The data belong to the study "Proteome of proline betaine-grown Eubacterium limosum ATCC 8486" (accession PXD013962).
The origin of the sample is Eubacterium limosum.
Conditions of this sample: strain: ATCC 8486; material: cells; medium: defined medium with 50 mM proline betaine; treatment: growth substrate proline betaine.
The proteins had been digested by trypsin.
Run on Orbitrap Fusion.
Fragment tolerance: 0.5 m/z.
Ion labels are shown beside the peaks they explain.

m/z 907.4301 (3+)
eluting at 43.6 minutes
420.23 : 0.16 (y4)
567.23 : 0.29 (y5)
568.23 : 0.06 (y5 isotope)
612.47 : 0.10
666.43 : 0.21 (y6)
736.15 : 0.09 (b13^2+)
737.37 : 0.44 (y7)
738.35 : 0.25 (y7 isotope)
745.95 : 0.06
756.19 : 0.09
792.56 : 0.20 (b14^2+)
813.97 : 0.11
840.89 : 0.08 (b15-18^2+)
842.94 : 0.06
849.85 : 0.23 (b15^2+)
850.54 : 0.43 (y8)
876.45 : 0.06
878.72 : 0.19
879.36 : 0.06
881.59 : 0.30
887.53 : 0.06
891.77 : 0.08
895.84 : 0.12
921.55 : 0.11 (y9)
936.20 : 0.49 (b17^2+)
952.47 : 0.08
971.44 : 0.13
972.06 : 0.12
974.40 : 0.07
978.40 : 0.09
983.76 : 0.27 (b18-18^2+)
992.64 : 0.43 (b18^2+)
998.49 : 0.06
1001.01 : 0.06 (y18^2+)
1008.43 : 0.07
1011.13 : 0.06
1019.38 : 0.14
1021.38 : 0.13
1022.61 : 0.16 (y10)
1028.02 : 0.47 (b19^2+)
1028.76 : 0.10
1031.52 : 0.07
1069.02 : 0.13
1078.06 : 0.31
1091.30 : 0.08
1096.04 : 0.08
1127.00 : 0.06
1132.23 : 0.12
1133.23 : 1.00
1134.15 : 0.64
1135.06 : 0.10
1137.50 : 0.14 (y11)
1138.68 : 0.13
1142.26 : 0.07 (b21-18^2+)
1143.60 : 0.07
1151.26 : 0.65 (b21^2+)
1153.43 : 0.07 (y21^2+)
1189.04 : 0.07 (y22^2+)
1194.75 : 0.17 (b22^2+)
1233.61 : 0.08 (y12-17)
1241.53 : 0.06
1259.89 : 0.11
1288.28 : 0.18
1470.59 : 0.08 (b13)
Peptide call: IDDAHAPIEMFDDLDTALAVFSEGK, probability 99%
Modified residues: none | Elemental formula: C120H182N28O42S | Share of listed intensity explained: 51% | Backbone bonds with an ion: 13 of 24 | Observed mass: 2719.268 Da